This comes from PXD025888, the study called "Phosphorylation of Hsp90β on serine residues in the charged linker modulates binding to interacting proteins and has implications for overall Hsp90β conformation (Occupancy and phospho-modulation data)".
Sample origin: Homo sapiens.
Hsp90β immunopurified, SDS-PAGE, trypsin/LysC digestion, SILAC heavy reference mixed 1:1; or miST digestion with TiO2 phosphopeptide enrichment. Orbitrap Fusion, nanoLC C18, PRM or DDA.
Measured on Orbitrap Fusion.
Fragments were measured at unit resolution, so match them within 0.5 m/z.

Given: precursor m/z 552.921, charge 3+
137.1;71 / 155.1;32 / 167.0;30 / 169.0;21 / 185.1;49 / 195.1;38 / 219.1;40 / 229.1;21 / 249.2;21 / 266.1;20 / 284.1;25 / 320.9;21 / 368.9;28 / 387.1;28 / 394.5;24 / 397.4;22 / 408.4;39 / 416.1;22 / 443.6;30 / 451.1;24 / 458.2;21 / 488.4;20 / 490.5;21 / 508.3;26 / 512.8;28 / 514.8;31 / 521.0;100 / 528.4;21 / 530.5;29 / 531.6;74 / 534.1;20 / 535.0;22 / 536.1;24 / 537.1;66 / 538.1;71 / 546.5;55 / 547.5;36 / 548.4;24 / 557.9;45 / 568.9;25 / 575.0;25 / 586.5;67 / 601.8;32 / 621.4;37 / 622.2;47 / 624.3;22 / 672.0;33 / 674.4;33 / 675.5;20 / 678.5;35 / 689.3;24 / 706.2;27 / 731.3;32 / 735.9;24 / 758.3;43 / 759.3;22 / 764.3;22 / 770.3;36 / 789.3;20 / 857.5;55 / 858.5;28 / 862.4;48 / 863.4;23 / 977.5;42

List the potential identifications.
1. EGDLAGHDMGHESK(+8.01)R(+10.01): 99%

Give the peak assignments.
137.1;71 ? / 155.1;32 ? / 167.0;30 ? / 169.0;21 b2-H2O / 185.1;49 y1 / 195.1;38 ? / 219.1;40 ? / 229.1;21 ? / 249.2;21 ? / 266.1;20 ? / 284.1;25 b3-H2O / 320.9;21 ? / 368.9;28 ? / 387.1;28 ? / 394.5;24 ? / 397.4;22 ? / 408.4;39 y3 / 416.1;22 ? / 443.6;30 ? / 451.1;24 ? / 458.2;21 a5 / 488.4;20 ? / 490.5;21 ? / 508.3;26 ? / 512.8;28 ? / 514.8;31 ? / 521.0;100 ? / 528.4;21 ? / 530.5;29 ? / 531.6;74 ? / 534.1;20 ? / 535.0;22 ? / 536.1;24 ? / 537.1;66 ? / 538.1;71 ? / 546.5;55 ? / 547.5;36 ? / 548.4;24 ? / 557.9;45 y9^2 / 568.9;25 ? / 575.0;25 ? / 586.5;67 y10^2 / 601.8;32 ? / 621.4;37 ? / 622.2;47 y11^2 / 624.3;22 ? / 672.0;33 ? / 674.4;33 y5 / 675.5;20 ? / 678.5;35 y12^2 / 689.3;24 ? / 706.2;27 ? / 731.3;32 y6 / 735.9;24 y13^2 / 758.3;43 ? / 759.3;22 ? / 764.3;22 y14^2 / 770.3;36 ? / 789.3;20 ? / 857.5;55 ? / 858.5;28 ? / 862.4;48 y7 / 863.4;23 y7 M+1 / 977.5;42 y8

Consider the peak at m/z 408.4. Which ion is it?
The peak at m/z 408.4 is assigned to y3, which represents the last 3 residues (SKR), charge 1+.

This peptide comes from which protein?
Dachshund homolog 1 (DACH1, Q9UI36), residues 556 to 570.